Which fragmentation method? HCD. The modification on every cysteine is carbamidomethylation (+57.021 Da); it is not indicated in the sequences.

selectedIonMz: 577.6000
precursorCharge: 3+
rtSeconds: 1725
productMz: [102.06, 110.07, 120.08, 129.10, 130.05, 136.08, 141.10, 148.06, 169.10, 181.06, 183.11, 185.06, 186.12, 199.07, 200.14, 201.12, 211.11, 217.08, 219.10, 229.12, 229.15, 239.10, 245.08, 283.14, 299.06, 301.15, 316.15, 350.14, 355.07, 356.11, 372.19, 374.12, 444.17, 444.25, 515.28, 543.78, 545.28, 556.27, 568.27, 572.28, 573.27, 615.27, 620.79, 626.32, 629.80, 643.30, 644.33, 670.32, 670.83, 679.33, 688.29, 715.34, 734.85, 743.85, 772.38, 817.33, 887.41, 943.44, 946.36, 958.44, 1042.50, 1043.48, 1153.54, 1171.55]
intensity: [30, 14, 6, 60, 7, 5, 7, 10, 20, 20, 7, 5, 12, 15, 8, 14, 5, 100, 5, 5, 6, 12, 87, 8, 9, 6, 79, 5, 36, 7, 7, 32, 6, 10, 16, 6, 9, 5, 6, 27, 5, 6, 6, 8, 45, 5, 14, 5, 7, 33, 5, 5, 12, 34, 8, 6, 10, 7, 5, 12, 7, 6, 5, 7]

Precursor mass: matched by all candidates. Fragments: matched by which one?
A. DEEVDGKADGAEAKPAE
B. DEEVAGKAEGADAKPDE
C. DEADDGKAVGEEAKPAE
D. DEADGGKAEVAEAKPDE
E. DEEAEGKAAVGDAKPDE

A, sequence DEEVDGKADGAEAKPAE. Matched ions (b and y): 16 for A, 7 for B, 8 for C, 5 for D and 6 for E.

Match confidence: 99%
Peak identities:
imm(E)	102.06
y1-H2O	130.05
internal PA-CO	141.10
y1	148.06
internal PA	169.10
internal GK	186.12
internal KA	200.14
internal EV-CO	201.12
internal EV-H2O	211.11
a2	217.08
y2	219.10
internal EV	229.12
b2	245.08
internal DGK	301.15
y3	316.15
b3-H2O	356.11
internal DGKA	372.19
b3	374.12
y4	444.25
y5	515.28
y11++	543.78
y12++	572.28
y13-H2O++	620.79
y6-H2O	626.32
y13++	629.80
y6	644.33
y14++	679.33
y15-H2O++	734.85
y15++	743.85
y8	772.38
y9	887.41
y10	958.44